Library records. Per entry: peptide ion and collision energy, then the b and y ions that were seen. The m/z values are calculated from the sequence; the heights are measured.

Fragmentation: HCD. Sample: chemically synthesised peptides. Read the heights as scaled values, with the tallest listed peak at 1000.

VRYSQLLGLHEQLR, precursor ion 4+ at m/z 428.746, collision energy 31
175.119  150 [y1]
253.640  40 [b4++]
256.177  140 [b2]
288.203  60 [y2]
317.669  40 [b5++]
322.522  10 [y8+++]
341.685  990 [y5++]
360.217  40 [y9+++]
398.227  170 [y6++]
416.262  190 [y3]
419.240  100 [b3]
426.738  920 [y7++]
483.280  1000 [y8++]
506.272  240 [b4]
538.302  30 [y13+++]
539.822  250 [y9++]
545.304  620 [y4]
634.331  710 [b5]
682.363  500 [y5]
747.415  210 [b6]
795.447  50 [y6]
852.469  220 [y7]
965.553  20 [y8]

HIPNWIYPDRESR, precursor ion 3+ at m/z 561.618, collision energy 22
251.150  320 [b2]
262.151  30 [y2]
274.151  10 [y4++]
711.352  30 [b11++]
716.852  1000 [y11++]
773.394  40 [y12++]

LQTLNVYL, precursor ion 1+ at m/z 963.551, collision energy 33
242.150  633 [b2]
343.198  767 [b3]
456.282  1000 [b4]
508.277  250 [y4]
570.325  250 [b5]
621.361  167 [y5]
669.393  300 [b6]

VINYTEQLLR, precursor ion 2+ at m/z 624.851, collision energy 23
175.119  185 [y1]
213.160  259 [b2]
288.203  111 [y2]
327.203  185 [b3]
490.266  111 [b4]
518.775  185 [y8++]
575.317  111 [y9++]
658.388  185 [y5]
759.436  407 [y6]
922.499  222 [y7]
1036.542  1000 [y8]